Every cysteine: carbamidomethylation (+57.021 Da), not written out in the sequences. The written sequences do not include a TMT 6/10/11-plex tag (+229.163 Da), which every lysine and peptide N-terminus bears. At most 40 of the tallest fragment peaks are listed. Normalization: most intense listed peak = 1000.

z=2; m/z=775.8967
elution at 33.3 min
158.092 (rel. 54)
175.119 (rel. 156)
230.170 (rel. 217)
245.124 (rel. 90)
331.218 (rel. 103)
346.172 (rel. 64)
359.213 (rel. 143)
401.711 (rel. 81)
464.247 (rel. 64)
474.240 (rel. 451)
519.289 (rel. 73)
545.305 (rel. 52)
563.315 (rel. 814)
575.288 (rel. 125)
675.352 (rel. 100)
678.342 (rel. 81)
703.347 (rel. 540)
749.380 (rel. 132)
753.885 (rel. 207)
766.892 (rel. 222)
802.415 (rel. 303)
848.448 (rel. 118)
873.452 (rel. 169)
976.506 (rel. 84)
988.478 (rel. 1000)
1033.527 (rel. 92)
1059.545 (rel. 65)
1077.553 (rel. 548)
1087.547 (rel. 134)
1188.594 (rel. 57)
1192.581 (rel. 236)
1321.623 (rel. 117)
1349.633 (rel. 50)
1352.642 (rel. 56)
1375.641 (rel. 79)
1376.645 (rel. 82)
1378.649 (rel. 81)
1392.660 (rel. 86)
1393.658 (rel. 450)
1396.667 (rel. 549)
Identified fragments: 988.478 -> b7 | 563.315 -> y5 | 1077.553 -> y10 | 703.347 -> b4 | 474.240 -> b2 | 802.415 -> b5 | 1192.581 -> y11 | 766.892 -> p-H2O^2 | 230.170 -> cleaved tag | 873.452 -> b6 | 175.119 -> y1 | 359.213 -> b1 | 1087.547 -> b8 | 749.380 -> y7 | 575.288 -> b3 | 848.448 -> y8 | 331.218 -> a1 | 675.352 -> a4 | 245.124 -> y2-NH3 | 976.506 -> y9 | 678.342 -> y6 | 1059.545 -> y10-H2O | 464.247 -> y4 | 346.172 -> y3-NH3 | 1188.594 -> b9 | 158.092 -> y1-NH3 | 545.305 -> y5-H2O
Peptide matches: {"EDTQVADVTTSR": 0.99}
Elemental formula: C60[13C]4H108N17[15N]O26 | Precursor mass error: +0.1 ppm | Share of listed intensity explained: 75% | Cleavages seen: 10 of 11 | Taxon: Mus musculus

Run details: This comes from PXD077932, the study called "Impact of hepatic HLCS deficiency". Taxonomy: Mus musculus. Sample details: run type: fraction series; material: liver; genotype: Hlcs floxed; time: 24 h fasted; tmt mix: eGFP-injected control and iCre-injected Hlcs liver knockout; fraction: 16. enzyme=trypsin. Acquired on Orbitrap Fusion Lumos with HCD.